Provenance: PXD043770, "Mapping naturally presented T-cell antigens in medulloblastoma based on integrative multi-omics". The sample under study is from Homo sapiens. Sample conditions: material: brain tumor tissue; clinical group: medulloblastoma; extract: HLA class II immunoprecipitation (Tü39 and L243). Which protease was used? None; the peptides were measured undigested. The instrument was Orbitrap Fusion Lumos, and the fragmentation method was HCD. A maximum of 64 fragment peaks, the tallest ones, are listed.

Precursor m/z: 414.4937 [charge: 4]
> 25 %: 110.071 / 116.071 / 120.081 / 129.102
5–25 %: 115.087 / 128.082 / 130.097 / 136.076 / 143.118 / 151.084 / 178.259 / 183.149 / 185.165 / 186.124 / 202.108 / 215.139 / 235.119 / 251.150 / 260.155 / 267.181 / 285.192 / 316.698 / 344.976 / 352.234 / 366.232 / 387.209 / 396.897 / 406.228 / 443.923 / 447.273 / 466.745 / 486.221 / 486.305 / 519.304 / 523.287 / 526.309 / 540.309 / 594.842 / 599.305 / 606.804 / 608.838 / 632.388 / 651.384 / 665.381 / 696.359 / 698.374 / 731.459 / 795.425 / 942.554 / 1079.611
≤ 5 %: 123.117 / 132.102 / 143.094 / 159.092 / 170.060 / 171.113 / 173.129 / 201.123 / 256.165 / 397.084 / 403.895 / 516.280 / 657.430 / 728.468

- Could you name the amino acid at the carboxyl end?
  Proline, written P.

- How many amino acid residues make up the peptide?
  15 residues long.

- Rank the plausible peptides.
  GKVPHIVPNHHLPLP
Estimated probability: 0.99
Competing matches: n/a

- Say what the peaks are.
  y1 116.071, Imm-H 110.071, b10 2+ 540.309, b11 3+ 406.228, b11 2+ 608.838, b12 2+ 665.381, b5 519.304, b2 186.124, int(PNHHL) 599.305, b3 285.192, b6 2+ 316.698, b12 3+ 443.923, int(PH) 235.119, b6 632.388, b5 2+ 260.155, b7 2+ 366.232, b7 731.459, b9 942.554, int(PNHHLP) 696.359, b5-H2O 2+ 251.150, b10 1079.611, b3-H2O 267.181, int(VPHI) 447.273, int(PNHH) 486.221